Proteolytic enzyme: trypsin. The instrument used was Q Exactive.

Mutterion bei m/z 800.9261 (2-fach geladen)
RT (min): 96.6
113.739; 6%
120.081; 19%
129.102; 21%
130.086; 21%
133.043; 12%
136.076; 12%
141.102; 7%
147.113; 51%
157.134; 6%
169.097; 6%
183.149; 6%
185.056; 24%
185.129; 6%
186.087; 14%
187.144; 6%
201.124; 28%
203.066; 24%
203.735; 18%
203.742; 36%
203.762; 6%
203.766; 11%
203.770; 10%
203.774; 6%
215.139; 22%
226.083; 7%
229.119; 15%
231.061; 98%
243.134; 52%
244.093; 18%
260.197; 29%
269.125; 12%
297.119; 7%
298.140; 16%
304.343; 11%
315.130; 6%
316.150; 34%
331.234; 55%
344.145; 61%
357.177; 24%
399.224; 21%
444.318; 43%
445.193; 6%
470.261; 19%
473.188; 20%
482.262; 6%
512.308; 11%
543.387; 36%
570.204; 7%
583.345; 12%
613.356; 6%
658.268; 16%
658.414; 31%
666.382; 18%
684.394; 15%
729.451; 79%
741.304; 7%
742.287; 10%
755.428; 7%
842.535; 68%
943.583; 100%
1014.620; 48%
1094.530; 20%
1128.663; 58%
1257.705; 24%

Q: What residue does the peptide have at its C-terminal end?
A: K, that is, lysine.

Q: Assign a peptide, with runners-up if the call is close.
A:
- DDLENATLADVLALK, very high

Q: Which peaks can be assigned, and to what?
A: 943.583 [y9], 231.061 [b2], 729.451 [y7], 842.535 [y8], 344.145 [b3], 1128.663 [y11], 331.234 [y3], 243.134 [internal LE], 147.113 [y1], 1014.620 [y10], 444.318 [y4], 543.387 [y5], 316.150 [a3], 658.414 [y6], 260.197 [y2], 201.124 [internal DL-CO], 203.066 [a2], 1257.705 [y12], 357.177 [internal LEN], 215.139 [internal TL], 130.086 [y1-NH3], 129.102 [y1-H2O], 399.224 [internal LADV], 473.188 [b4], 244.093 [internal EN], 658.268 [b6], 229.119 [internal DL], 186.087 [internal NA], 742.287 [b7-NH3], 570.204 [b5-NH3], 741.304 [b7-H2O], 297.119 [internal ENA-H2O], 226.083 [internal EN-H2O], 445.193 [a4], 187.144 [internal TL-CO], 157.134 [internal LA-CO], 315.130 [internal ENA], 185.129 [internal LA]